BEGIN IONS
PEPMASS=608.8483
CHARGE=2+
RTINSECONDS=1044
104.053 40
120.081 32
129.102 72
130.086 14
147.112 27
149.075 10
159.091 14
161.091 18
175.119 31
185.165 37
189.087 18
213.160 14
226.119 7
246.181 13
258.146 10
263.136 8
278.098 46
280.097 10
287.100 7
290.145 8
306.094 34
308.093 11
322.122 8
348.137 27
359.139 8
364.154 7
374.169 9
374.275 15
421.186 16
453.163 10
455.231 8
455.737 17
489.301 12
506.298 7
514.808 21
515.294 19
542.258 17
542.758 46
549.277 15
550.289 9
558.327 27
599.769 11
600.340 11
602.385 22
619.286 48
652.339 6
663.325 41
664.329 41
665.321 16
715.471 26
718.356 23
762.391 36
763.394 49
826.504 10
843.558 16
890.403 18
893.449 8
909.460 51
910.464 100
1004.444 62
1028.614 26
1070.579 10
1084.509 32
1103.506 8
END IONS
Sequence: TSGQQLLDKVK - near certain
Matched intensity: 25%; Backbone bonds with an ion: 9 of 10; Precursor neutral mass: 1215.682 Da; Order not fixed by the main ion series: G3-Q4
Labelled peaks:
m/z 147.112: y(1)
m/z 246.181: y(2)
m/z 374.275: y(3)
m/z 489.301: y(4)
m/z 602.385: y(5)
m/z 715.471: y(6)
m/z 1028.614: y(9)
m/z 514.808: y(9)^2+
m/z 558.327: y(10)^2+
m/z 189.087: b(2)
m/z 374.169: b(4)
m/z 1070.579: b(10)
m/z 129.102: y(1)-H2O
m/z 130.086: y(1)-NH3
m/z 826.504: y(7)-NH3
m/z 506.298: y(9)-NH3^2+
m/z 161.091: a(2)
m/z 600.340: precursor-NH3^2+

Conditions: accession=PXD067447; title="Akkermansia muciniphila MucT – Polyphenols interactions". Organism of origin: Akkermansia muciniphila ATCC BAA-835. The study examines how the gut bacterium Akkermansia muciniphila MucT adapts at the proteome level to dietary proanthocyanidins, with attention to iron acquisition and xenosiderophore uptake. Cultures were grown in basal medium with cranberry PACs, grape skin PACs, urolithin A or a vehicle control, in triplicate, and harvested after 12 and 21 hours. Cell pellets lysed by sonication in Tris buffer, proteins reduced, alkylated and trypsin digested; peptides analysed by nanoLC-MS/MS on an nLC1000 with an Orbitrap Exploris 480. The protease here was trypsin. These are HCD spectra acquired on Orbitrap Exploris 480.